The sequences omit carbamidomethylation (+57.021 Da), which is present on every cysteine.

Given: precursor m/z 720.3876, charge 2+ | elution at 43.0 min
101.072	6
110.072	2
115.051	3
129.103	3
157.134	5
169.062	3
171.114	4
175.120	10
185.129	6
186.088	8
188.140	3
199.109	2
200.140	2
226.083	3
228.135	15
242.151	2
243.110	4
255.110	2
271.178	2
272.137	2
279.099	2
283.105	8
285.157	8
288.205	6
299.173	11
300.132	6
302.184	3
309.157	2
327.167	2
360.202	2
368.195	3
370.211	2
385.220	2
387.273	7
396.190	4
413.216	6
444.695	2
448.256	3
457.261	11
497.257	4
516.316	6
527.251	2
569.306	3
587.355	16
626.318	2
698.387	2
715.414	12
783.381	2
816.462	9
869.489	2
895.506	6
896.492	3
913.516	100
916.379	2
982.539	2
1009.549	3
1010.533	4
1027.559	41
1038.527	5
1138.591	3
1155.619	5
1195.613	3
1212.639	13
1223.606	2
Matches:
1) [Carbamyl]-ALGQNPTQAEVLR - 99%
Modifications: carbamylation on the N-terminus; Monoisotopic mass: 1438.7528 Da; Cleavages seen: 12 of 12; Residues whose order the peaks leave open: none
Peaks accounted for:
* 175.120 = y1
* 288.205 = y2
* 387.273 = y3
* 516.316 = y4
* 587.355 = y5
* 715.414 = y6
* 816.462 = y7
* 913.516 = y8
* 457.261 = y8^2
* 1027.559 = y9
* 1155.619 = y10
* 1212.639 = y11
* 115.051 = b1
* 228.135 = b2
* 285.157 = b3
* 413.216 = b4
* 271.178 = y2-NH3
* 698.387 = y6-NH3
* 895.506 = y8-H2O
* 896.492 = y8-NH3
* 448.256 = y8-H2O^2
* 1009.549 = y9-H2O
* 1010.533 = y9-NH3
* 1138.591 = y10-NH3
* 569.306 = y10-H2O^2
* 1195.613 = y11-NH3
* 396.190 = b4-NH3
* 200.140 = a2
* 385.220 = a4
* 171.114 = internal LG
* 186.088 = internal GQ
* 199.109 = internal PT
* 243.110 = internal QN
* 299.173 = internal LGQ
* 300.132 = internal GQN
* 309.157 = internal PTQ-H2O
* 327.167 = internal PTQ
* 527.251 = internal PTQAE
* 626.318 = internal PTQAEV
* 101.072 = imm Q

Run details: Organism(s): Homo sapiens. Experimental condition: clinical group: histologically normal; time: adult; material: heart; extract: basic reversed-phase peptide fractionation; method: basic reversed-phase fractionation, LTQ Orbitrap Velos; fraction: 15. Proteolysis was carried out with trypsin. MS/MS fragmentation: HCD.